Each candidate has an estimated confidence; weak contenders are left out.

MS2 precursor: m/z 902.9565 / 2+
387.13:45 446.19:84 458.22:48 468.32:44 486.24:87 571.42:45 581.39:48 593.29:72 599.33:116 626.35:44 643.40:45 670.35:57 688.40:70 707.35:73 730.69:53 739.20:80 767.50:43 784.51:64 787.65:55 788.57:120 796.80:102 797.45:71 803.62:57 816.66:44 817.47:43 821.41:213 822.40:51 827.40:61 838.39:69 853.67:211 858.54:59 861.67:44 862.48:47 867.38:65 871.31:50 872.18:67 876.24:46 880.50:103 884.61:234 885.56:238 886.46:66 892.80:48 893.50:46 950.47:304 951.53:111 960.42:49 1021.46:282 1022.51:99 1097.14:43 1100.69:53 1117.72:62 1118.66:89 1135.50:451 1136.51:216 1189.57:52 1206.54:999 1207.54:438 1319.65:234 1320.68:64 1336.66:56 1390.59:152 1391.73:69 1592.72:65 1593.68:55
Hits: {"VLN(+0.98)SAIANAENNFGLEK": "95%"}
Mods: deamidation on N3 | Explained intensity: 70% | Backbone bonds with an ion: 12 of 16 | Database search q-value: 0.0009 | Observed mass: 1803.898 Da | Residues whose order the peaks leave open: N3-S4, G14-K17
Fragment assignments:
387.13 → a4
446.19 → y4
458.22 → a5
468.32 → b5-H2O
486.24 → b5
571.42 → a6
581.39 → b6-H2O
593.29 → y5
599.33 → b6
670.35 → b7
707.35 → y6
767.50 → b8-NH3
784.51 → b8
796.80 → y15 2+
821.41 → y7
822.40 → y7 M+1
827.40 → a9
838.39 → b9-NH3
853.67 → y16 2+
950.47 → y8
951.53 → y8 M+1
1021.46 → y9
1022.51 → y9 M+1
1135.50 → y10
1136.51 → y10 M+1
1189.57 → y11-NH3
1206.54 → y11
1207.54 → y11 M+1
1319.65 → y12
1320.68 → y12 M+1
1390.59 → y13
1391.73 → y13 M+1
1592.72 → y15
1593.68 → y15 M+1

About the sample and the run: Cleaved with trypsin. Instrument and fragmentation method: LTQ Orbitrap Velos, CID. Low-resolution MS/MS; allow 0.5 m/z on fragment masses.